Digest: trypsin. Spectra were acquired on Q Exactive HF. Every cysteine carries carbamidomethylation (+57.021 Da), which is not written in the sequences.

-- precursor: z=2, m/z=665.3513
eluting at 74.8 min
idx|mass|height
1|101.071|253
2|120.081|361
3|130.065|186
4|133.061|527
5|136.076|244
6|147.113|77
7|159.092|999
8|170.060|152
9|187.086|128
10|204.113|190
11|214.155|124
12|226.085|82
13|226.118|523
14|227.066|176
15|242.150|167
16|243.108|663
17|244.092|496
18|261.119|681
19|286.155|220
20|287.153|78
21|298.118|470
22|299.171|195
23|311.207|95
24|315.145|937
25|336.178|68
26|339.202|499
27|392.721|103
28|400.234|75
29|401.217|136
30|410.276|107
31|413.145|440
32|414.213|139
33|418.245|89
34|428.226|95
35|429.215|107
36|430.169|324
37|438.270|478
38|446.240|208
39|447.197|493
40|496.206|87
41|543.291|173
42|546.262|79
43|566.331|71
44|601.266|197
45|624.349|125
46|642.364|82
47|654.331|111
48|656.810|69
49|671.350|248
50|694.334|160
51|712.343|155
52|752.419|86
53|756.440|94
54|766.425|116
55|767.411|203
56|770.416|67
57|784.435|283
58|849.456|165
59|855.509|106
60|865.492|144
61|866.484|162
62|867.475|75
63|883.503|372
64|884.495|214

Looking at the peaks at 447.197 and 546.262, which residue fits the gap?
The spacing comes out at 99.065. That corresponds to valine (V), residue mass 99.068.

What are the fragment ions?
133.061 -> y1, 261.119 -> y2, 447.197 -> y3, 546.262 -> y4, 242.150 -> b2, 299.171 -> b3, 446.240 -> b4, 543.291 -> b5, 671.350 -> b6, 784.435 -> b7, 883.503 -> b8, 243.108 -> y2-18, 244.092 -> y2-17, 430.169 -> y3-17, 428.226 -> b4-18, 429.215 -> b4-17, 766.425 -> b7-18, 767.411 -> b7-17, 865.492 -> b8-18, 866.484 -> b8-17, 101.071 -> a1, 214.155 -> a2, 418.245 -> a4, 756.440 -> a7, 855.509 -> a8, 226.118 -> int. PQ, 286.155 -> int. VW, 315.145 -> int. WQ, 339.202 -> int. PQI, 414.213 -> int. VWQ, 438.270 -> int. PQIV, 624.349 -> int. PQIVW, 120.081 -> imm(F), 159.092 -> imm(W)

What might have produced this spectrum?
QLGFPQIVWQN
Confidence: 99%
Lower-ranked matches: none

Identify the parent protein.
Phycobilisome rod-core linker polypeptide CpcG (cpcG, P73093), residues 188 to 198.